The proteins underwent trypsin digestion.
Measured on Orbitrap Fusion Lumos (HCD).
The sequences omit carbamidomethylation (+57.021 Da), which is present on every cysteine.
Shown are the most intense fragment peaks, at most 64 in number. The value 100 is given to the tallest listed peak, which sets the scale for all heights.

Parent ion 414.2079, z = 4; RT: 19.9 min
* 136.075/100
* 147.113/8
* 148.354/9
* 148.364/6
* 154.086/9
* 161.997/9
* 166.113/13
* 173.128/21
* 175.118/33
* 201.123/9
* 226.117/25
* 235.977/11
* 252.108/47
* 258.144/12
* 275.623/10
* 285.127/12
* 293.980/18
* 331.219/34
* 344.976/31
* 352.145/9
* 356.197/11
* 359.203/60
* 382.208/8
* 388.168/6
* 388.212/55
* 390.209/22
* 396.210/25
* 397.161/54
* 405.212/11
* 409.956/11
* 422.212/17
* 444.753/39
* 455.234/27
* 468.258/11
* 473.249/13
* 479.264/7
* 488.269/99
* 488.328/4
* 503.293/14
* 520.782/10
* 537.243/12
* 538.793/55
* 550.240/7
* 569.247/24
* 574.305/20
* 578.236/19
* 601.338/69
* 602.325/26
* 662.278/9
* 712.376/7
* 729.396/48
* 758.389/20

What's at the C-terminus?
R (arginine).

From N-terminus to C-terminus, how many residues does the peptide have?
Peptide length = 12 residues.

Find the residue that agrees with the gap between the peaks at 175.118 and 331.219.
Taking the difference yields 156.101, in agreement with arginine (R), residue mass 156.101.

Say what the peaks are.
136.075,Y immonium
166.113,y2++
173.128,internal SI-CO
175.118,y1
201.123,internal SI
252.108,b2
331.219,y2
388.212,y5++
397.161,b3-H2O
444.753,y6++
479.264,y7-H2O++
488.269,y7++
538.793,y8++
550.240,a4
578.236,b4
758.389,y5-NH3

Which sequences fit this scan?
1. HNYYTSISK(gg)DRR (confidence 99%)

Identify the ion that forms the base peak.
The identity of the m/z 136.075 peak is Y immonium: the immonium ion of tyrosine.

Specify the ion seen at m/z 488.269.
Peak at m/z 488.269, assigned y7++: the last 7 residues (SISKDRR), charge 2+.

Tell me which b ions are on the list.
b2 and b4.

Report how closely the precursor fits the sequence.
A theoretical m/z of 414.2078 puts the error at +0.3 ppm.